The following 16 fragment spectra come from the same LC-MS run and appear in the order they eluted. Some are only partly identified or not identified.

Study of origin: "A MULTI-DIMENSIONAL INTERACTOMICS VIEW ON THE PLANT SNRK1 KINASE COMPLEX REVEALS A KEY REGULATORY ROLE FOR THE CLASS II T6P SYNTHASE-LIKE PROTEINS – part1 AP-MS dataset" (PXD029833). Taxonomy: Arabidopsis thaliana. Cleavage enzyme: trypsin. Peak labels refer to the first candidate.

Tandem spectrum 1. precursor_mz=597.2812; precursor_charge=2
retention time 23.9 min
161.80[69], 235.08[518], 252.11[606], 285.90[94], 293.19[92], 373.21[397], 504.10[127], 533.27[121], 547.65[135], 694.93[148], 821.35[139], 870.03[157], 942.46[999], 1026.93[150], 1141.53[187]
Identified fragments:
| m/z | ion |
|---|---|
| 235.08 | b2-NH3 |
| 252.11 | b2 |
| 373.21 | y3 |
| 821.35 | b8 |
| 942.46 | y9 |
Likeliest peptide: NHPDKGGDPEK
Certainty: 0.60
Could also be: another sequence or form [0.40]

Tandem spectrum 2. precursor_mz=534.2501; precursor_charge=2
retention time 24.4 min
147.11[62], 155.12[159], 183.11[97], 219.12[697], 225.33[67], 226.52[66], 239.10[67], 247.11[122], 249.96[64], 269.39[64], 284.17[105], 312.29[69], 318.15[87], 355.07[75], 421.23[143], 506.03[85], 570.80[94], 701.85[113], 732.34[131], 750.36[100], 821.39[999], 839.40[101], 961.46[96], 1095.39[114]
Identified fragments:
| m/z | ion |
|---|---|
| 147.11 | y1 |
| 183.11 | b2-CH4SO |
| 219.12 | a2 |
| 247.11 | b2 |
| 284.17 | y2 |
| 318.15 | b3 |
| 421.23 | y3 |
| 732.34 | y6-H2O |
| 750.36 | y6 |
| 821.39 | y7 |
Likeliest peptide: M[Oxidation]VAEAEHHK
Certainty: 0.90
Could also be: none close
Monoisotopic mass: 1066.4866 Da | Intensity explained: 67% | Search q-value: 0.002 | Residues the ladder does not order: M1-V2, E4-E6

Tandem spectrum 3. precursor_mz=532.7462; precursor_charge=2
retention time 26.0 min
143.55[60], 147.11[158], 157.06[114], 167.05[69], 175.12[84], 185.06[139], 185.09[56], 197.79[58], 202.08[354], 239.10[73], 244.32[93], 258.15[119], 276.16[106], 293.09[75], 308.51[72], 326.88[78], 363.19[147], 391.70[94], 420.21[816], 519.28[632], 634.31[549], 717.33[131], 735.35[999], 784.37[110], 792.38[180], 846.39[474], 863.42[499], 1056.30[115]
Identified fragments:
| m/z | ion |
|---|---|
| 147.11 | y1 |
| 185.06 | b2-NH3 |
| 202.08 | b2 |
| 258.15 | y2-H2O |
| 276.16 | y2 |
| 363.19 | y3 |
| 420.21 | y4 |
| 519.28 | y5 |
| 634.31 | y6 |
| 717.33 | y7-H2O |
| 735.35 | y7 |
| 846.39 | y8-NH3 |
| 863.42 | y8 |
Likeliest peptide: SNQTDVGSEK
Certainty: 0.99
Could also be: none close
Monoisotopic mass: 1063.4782 Da | Intensity explained: 79% | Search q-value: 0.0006 | Residues the ladder does not order: S1-N2

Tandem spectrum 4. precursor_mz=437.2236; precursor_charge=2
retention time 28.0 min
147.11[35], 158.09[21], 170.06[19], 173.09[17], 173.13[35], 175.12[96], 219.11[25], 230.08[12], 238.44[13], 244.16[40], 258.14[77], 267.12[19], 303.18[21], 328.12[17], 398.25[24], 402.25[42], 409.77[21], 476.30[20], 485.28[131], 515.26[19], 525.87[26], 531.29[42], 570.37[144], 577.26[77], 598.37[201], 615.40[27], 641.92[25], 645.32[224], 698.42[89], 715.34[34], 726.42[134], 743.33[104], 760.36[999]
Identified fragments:
| m/z | ion |
|---|---|
| 158.09 | y1-NH3 |
| 175.12 | y1 |
| 303.18 | y2 |
| 402.25 | y3 |
| 645.32 | y5 |
| 743.33 | y6-NH3 |
| 760.36 | y6 |
Likeliest peptide: IDENVQR
Certainty: 0.85
Could also be: another sequence or form [0.15]
Monoisotopic mass: 872.4352 Da | Intensity explained: 53% | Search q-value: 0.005 | Residues the ladder does not order: E3-N4

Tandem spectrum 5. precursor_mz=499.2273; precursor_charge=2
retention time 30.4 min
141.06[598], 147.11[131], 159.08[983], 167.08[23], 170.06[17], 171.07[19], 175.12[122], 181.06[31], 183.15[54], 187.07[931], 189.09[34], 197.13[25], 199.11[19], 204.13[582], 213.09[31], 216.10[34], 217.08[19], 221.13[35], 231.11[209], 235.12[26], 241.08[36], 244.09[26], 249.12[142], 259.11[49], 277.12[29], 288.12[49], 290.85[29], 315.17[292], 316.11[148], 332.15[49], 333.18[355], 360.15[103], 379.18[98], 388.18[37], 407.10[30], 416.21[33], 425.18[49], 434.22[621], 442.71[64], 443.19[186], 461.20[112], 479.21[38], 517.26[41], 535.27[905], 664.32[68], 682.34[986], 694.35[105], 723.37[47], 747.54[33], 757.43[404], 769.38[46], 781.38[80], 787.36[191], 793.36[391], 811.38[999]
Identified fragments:
| m/z | ion |
|---|---|
| 147.11 | y1 |
| 159.08 | a2 |
| 187.07 | b2 |
| 204.13 | y2 |
| 221.13 | int(FT-CO) |
| 231.11 | int(FT-H2O) |
| 249.12 | int(FT) |
| 259.11 | int(EF-H2O) |
| 277.12 | int(EF) |
| 288.12 | a3 |
| 315.17 | y3-H2O |
| 316.11 | b3 |
| 333.18 | y3 |
| 416.21 | y4-H2O |
| 434.22 | y4 |
| 479.21 | int(EFTT) |
| 517.26 | y5-H2O |
| 535.27 | y5 |
| 664.32 | y6-H2O |
| 682.34 | y6 |
| 793.36 | y7-H2O |
| 811.38 | y7 |
Likeliest peptide: GEEFTTEGK
Certainty: 0.99
Could also be: none close
Monoisotopic mass: 996.4400 Da | Intensity explained: 74% | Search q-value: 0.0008 | Residues the ladder does not order: G1-E2

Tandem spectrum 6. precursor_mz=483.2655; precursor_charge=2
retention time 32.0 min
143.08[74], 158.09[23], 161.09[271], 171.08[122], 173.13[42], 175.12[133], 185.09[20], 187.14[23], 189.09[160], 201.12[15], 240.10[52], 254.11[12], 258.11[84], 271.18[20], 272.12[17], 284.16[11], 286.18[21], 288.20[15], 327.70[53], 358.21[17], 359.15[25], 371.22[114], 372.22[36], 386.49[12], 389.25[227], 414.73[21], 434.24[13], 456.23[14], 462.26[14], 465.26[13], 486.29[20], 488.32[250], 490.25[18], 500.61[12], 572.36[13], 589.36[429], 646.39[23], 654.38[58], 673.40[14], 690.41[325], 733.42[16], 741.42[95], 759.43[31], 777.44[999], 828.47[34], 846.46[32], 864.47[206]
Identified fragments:
| m/z | ion |
|---|---|
| 158.09 | y1-NH3 |
| 161.09 | a2 |
| 171.08 | b2-H2O |
| 175.12 | y1 |
| 189.09 | b2 |
| 258.11 | b3-H2O |
| 372.22 | y3-NH3 |
| 389.25 | y3 |
| 690.41 | y6 |
| 759.43 | y7-H2O |
| 777.44 | y7 |
| 846.46 | y8-H2O |
| 864.47 | y8 |
Likeliest peptide: TSSSTILTR
Certainty: 0.75
Could also be: TSSTSILTR [0.10]; another sequence or form [0.15]
The order of two neighbouring residues is in doubt.

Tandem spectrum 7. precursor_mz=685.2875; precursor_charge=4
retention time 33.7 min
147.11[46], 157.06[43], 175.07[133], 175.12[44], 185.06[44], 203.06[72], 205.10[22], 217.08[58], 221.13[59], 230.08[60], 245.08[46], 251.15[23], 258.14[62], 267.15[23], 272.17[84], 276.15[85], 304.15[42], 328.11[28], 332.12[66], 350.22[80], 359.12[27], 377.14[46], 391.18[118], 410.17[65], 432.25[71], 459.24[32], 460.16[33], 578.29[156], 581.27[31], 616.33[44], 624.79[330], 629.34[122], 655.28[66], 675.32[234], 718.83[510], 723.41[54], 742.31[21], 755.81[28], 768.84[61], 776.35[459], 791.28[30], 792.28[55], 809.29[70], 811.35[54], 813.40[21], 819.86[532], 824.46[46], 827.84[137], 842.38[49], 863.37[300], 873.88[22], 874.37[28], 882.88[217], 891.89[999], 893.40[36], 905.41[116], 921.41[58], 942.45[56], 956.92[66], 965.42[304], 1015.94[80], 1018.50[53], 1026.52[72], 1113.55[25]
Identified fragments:
| m/z | ion |
|---|---|
| 147.11 | y1 |
| 175.07 | a2 |
| 185.06 | b2-H2O |
| 203.06 | b2 |
| 205.10 | int(FG) |
| 230.08 | int(ND) |
| 245.08 | int(DE) |
| 332.12 | b3-H2O |
| 359.12 | int(NDE) |
| 377.14 | int(FND) |
| 432.25 | y3 |
| 459.24 | y7²⁺ |
| 460.16 | int(NDET) |
| 581.27 | y9²⁺ |
| 624.79 | y10²⁺ |
| 675.32 | y11²⁺ |
| 718.83 | y12²⁺ |
| 776.35 | y13²⁺ |
| 791.28 | b7-H2O |
| 809.29 | b7 |
| 811.35 | y14-NH3²⁺ |
| 819.86 | y14²⁺ |
| 863.37 | y15²⁺ |
| 882.88 | y16-H2O²⁺ |
| 891.89 | y16²⁺ |
| 965.42 | y17²⁺ |
| 1015.94 | y18²⁺ |
Likeliest peptide: DSFNDETFGSSDSTSEDRAEEERK
Certainty: 0.98
Could also be: none close
Monoisotopic mass: 2737.1223 Da | Intensity explained: 69% | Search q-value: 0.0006 | Residues the ladder does not order: D1-S2, F3-E6, E16-D17, R18-E21, E22-R23

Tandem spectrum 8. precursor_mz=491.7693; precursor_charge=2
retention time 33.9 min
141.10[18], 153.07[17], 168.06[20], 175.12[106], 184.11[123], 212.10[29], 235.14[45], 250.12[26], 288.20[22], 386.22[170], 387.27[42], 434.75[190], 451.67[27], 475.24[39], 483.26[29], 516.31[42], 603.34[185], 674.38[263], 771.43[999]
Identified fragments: no assignments
Likeliest peptide: none found

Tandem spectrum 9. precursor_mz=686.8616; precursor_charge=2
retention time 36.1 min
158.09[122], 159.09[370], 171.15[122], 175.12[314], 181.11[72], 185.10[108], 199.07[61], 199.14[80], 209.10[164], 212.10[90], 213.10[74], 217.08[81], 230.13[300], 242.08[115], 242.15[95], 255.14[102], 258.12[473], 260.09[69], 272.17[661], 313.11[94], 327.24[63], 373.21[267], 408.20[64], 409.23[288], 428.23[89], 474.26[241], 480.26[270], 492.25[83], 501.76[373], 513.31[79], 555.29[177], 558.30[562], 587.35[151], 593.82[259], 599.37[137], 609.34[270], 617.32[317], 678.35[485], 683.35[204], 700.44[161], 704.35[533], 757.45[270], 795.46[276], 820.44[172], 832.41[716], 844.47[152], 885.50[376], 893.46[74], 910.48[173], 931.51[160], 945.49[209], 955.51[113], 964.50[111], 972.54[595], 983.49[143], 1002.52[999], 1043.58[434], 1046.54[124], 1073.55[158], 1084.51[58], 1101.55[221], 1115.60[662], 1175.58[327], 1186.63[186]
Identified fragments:
| m/z | ion |
|---|---|
| 175.12 | y1 |
| 181.11 | int(HA-CO) |
| 209.10 | int(HA) |
| 230.13 | a2 |
| 242.15 | int(LQ) |
| 255.14 | y2-NH3 |
| 258.12 | b2 |
| 272.17 | y2 |
| 408.20 | y7-NH3²⁺ |
| 409.23 | y3 |
| 428.23 | b4 |
| 480.26 | y4 |
| 501.76 | y9²⁺ |
| 558.30 | y10²⁺ |
| 593.82 | y11²⁺ |
| 617.32 | y5 |
| 678.35 | prec-NH3²⁺ |
| 704.35 | y6 |
| 832.41 | y7 |
| 893.46 | b8 |
| 945.49 | y8 |
| 964.50 | b9 |
| 1002.52 | y9 |
| 1073.55 | a10 |
| 1101.55 | b10 |
| 1115.60 | y10 |
| 1186.63 | y11 |
Likeliest peptide: WALGLQSHAHPR
Certainty: 0.99
Could also be: none close
Monoisotopic mass: 1371.7160 Da | Intensity explained: 57% | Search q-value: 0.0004 | Residues the ladder does not order: none
Likely co-fragmented peptide: GNSAASGQLLTPTR/2 at m/z 686.86, with y3 373.21, y4 474.26, y5 587.35, y9 972.54, y10 1043.58

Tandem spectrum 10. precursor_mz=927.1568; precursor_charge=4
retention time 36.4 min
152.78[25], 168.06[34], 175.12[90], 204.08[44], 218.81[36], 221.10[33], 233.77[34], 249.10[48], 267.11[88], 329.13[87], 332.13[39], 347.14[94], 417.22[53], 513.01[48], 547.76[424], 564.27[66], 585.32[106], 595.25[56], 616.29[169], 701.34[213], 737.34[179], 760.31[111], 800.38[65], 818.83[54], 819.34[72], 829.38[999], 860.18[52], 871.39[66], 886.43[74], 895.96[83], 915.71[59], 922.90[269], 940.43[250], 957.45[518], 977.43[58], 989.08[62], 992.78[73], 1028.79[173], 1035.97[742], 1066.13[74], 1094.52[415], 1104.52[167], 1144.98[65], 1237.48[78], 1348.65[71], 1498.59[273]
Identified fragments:
| m/z | ion |
|---|---|
| 175.12 | y1 |
| 249.10 | int(EH-H2O) |
| 267.11 | int(EH) |
| 329.13 | b3-H2O |
| 347.14 | b3 |
| 417.22 | y3 |
| 547.76 | y8²⁺ |
| 616.29 | y9²⁺ |
| 701.34 | y5 |
| 737.34 | y11²⁺ |
| 760.31 | b6 |
| 829.38 | y13²⁺ |
| 922.90 | prec-NH3⁴⁺ |
| 940.43 | y7-NH3 |
| 957.45 | y7 |
| 1035.97 | y17²⁺ |
| 1094.52 | y8 |
| 1104.52 | y18²⁺ |
| 1237.48 | b10 |
| 1498.59 | b12 |
Likeliest peptide: MSQFEHESNFFNHGDQLPSNQHHQQHFQNR
Certainty: 0.90
Could also be: none close
Monoisotopic mass: 3704.6101 Da | Intensity explained: 76% | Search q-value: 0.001 | Residues the ladder does not order: M1-Q3, F4-H6, E7-F10, F11-N12, G14-L17, P18-S19, N20-Q21, H26-F27, Q28-N29

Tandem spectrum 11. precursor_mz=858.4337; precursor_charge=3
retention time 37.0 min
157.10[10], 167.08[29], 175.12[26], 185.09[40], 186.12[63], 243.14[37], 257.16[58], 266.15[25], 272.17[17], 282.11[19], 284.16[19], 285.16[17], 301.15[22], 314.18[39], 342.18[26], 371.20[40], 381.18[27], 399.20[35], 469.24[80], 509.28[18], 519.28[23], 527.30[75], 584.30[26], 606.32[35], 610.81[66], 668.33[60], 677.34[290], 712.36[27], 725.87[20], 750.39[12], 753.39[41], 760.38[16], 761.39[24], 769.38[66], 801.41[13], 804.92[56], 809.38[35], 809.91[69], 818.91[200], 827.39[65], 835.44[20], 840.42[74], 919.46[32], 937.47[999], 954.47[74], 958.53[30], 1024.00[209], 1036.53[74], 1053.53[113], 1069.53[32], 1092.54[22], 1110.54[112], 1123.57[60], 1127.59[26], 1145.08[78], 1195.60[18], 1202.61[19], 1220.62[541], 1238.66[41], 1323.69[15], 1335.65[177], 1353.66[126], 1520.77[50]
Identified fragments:
| m/z | ion |
|---|---|
| 157.10 | int(VG) |
| 167.08 | int(PS-H2O) |
| 175.12 | y1 |
| 185.09 | int(PS) |
| 186.12 | int(GK) |
| 243.14 | int(GGK) |
| 257.16 | a4 |
| 266.15 | int(PSV-H2O) |
| 284.16 | int(PSV) |
| 285.16 | b4 |
| 301.15 | int(GKD) |
| 314.18 | a5 |
| 342.18 | b5 |
| 371.20 | a6 |
| 381.18 | b6-H2O |
| 399.20 | b6 |
| 469.24 | y9²⁺ |
| 509.28 | b7-H2O |
| 519.28 | y5 |
| 527.30 | b7 |
| 606.32 | y6 |
| 610.81 | y12²⁺ |
| 668.33 | y13²⁺ |
| 677.34 | b15²⁺ |
| 725.87 | b16²⁺ |
| 753.39 | y7 |
| 760.38 | b17-H2O²⁺ |
| 769.38 | b17²⁺ |
| 801.41 | y16-H2O²⁺ |
| 809.91 | b18-H2O²⁺ |
| 818.91 | b18²⁺ |
| 840.42 | b10 |
| 919.46 | y9-H2O |
| 937.47 | y9 |
| 954.47 | b11 |
| 1024.00 | y20²⁺ |
| 1036.53 | y10 |
| 1053.53 | b12 |
| 1092.54 | b13-H2O |
| 1110.54 | b13 |
| 1123.57 | y11 |
| 1145.08 | y23²⁺ |
| 1202.61 | y12-H2O |
| 1220.62 | y12 |
| 1238.66 | b14 |
| 1335.65 | y13 |
| 1353.66 | b15 |
| 1520.77 | y15 |
Likeliest peptide: GGGLGGKPSENVGKDPSVPSFSGSSIR
Certainty: 0.99
Could also be: none close
Monoisotopic mass: 2572.2881 Da | Intensity explained: 91% | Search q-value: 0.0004 | Residues the ladder does not order: G1-L4, P8-E10, P19-S20, G23-I26

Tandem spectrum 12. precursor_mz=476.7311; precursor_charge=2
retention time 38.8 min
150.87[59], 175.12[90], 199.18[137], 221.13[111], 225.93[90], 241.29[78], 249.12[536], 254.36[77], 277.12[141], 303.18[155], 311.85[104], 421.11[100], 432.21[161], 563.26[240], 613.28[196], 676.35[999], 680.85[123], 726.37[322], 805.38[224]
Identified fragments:
| m/z | ion |
|---|---|
| 175.12 | y1 |
| 249.12 | a2 |
| 277.12 | b2 |
| 303.18 | y2 |
| 432.21 | y3 |
| 563.26 | y4 |
| 676.35 | y5 |
| 805.38 | y6 |
Likeliest peptide: FELMEQR
Certainty: 0.99
Could also be: none close
Monoisotopic mass: 951.4484 Da | Intensity explained: 65% | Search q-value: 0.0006 | Residues the ladder does not order: none

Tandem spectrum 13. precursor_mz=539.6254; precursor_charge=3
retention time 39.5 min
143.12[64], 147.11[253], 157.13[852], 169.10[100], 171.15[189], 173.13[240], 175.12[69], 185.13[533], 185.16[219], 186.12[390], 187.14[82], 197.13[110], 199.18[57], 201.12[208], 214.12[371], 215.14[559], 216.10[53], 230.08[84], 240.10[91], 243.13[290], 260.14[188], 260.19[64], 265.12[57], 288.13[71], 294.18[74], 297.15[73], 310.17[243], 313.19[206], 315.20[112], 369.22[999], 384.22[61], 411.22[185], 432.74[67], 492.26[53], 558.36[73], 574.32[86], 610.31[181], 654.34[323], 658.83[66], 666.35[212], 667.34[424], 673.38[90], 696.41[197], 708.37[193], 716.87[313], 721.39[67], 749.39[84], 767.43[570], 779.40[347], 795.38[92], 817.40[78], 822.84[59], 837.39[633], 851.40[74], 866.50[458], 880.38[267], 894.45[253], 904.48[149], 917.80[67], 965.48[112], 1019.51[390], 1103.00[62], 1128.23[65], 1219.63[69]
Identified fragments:
| m/z | ion |
|---|---|
| 147.11 | y1 |
| 157.13 | a2 |
| 185.13 | b2 |
| 310.17 | y2 |
| 384.22 | y7²⁺ |
| 411.22 | y3 |
| 610.31 | y11²⁺ |
| 654.34 | y6 |
| 658.83 | y12-NH3²⁺ |
| 667.34 | y12²⁺ |
| 708.37 | y13-NH3²⁺ |
| 716.87 | y13²⁺ |
| 767.43 | y7 |
| 904.48 | y8 |
| 1019.51 | y9 |
| 1219.63 | y11 |
Likeliest peptide: ALVNTVDHLGSVTYK
Certainty: 0.99
Could also be: none close
Monoisotopic mass: 1615.8570 Da | Intensity explained: 36% | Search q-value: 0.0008 | Residues the ladder does not order: A1-L2, T5-V6, G10-V12

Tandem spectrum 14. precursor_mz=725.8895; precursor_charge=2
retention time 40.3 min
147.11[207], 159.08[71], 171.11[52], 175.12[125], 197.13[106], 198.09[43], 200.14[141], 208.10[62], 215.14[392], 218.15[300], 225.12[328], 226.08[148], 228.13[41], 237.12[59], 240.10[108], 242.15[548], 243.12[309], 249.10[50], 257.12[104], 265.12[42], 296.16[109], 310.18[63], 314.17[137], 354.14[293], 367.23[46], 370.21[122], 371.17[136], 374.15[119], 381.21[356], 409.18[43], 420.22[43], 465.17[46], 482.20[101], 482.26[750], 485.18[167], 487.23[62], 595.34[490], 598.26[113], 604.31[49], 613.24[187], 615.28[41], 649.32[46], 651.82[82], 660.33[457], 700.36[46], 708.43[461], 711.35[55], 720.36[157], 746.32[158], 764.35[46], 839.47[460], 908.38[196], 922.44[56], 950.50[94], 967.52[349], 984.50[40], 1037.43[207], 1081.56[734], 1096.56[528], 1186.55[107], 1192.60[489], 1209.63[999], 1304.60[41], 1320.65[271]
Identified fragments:
| m/z | ion |
|---|---|
| 147.11 | y1 |
| 197.13 | int(IT-H2O) |
| 200.14 | y2-H2O |
| 215.14 | int(IT) |
| 218.15 | y2 |
| 225.12 | b2-NH3 |
| 237.12 | int(TY-CO) |
| 242.15 | b2 |
| 257.12 | int(QQ) |
| 265.12 | int(TY) |
| 370.21 | b3 |
| 371.17 | int(QQN) |
| 374.15 | int(NQM) |
| 381.21 | y3 |
| 482.26 | y4 |
| 487.23 | int(NQML) |
| 595.34 | y5 |
| 660.33 | y11-H2O²⁺ |
| 708.43 | y6 |
| 839.47 | y7 |
| 950.50 | y8-NH3 |
| 967.52 | y8 |
| 1081.56 | y9 |
| 1192.60 | y10-NH3 |
| 1209.63 | y10 |
| 1320.65 | y11-NH3 |
Likeliest peptide: IQQNQMLITYAK
Certainty: 0.99
Could also be: none close
Monoisotopic mass: 1449.7650 Da | Intensity explained: 67% | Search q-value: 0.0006 | Residues the ladder does not order: I1-Q2

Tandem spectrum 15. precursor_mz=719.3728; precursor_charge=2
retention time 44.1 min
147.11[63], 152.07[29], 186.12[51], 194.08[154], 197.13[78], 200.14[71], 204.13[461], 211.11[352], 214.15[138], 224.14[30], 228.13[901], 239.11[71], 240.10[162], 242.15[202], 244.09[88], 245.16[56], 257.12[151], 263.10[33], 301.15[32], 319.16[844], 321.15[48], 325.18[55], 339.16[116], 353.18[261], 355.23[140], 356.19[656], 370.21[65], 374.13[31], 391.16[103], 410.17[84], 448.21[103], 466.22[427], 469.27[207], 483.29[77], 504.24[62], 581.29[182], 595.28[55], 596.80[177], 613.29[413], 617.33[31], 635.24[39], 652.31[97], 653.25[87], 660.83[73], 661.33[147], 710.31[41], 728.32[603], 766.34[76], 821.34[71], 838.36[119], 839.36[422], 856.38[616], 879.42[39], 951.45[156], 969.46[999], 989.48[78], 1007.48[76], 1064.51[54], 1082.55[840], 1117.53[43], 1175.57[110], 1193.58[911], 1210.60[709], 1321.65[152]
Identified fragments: no assignments
Likeliest peptide: unassigned

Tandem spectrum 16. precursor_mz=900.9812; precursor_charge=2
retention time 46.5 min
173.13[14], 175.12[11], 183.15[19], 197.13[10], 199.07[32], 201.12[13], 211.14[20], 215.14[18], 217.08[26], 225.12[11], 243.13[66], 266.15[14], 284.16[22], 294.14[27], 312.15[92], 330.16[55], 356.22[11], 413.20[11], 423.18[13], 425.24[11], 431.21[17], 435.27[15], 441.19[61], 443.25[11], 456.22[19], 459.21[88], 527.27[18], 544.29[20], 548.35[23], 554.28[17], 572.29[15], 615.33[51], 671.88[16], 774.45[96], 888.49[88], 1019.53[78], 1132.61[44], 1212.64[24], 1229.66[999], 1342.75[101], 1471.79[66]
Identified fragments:
| m/z | ion |
|---|---|
| 173.13 | int(SI-CO) |
| 175.12 | y1 |
| 183.15 | int(LP-CO) |
| 199.07 | b2-H2O |
| 201.12 | int(SI) |
| 211.14 | int(LP) |
| 215.14 | int(IE-CO) |
| 217.08 | b2 |
| 225.12 | int(IE-H2O) |
| 243.13 | int(IE) |
| 312.15 | b3-H2O |
| 330.16 | b3 |
| 356.22 | int(IEL) |
| 431.21 | a4 |
| 435.27 | y3 |
| 441.19 | b4-H2O |
| 443.25 | int(SIEL) |
| 456.22 | int(PLMN) |
| 459.21 | b4 |
| 544.29 | a5 |
| 548.35 | y4 |
| 554.28 | b5-H2O |
| 572.29 | b5 |
| 615.33 | y10²⁺ |
| 671.88 | y11²⁺ |
| 774.45 | y6 |
| 888.49 | y7 |
| 1019.53 | y8 |
| 1132.61 | y9 |
| 1212.64 | y10-NH3 |
| 1229.66 | y10 |
| 1342.75 | y11 |
| 1471.79 | y12 |
Likeliest peptide: ESIELPLMNPELFLR
Certainty: 0.99
Could also be: none close
Monoisotopic mass: 1799.9492 Da | Intensity explained: 95% | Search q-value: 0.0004 | Residues the ladder does not order: E1-S2, P10-E11, F13-L14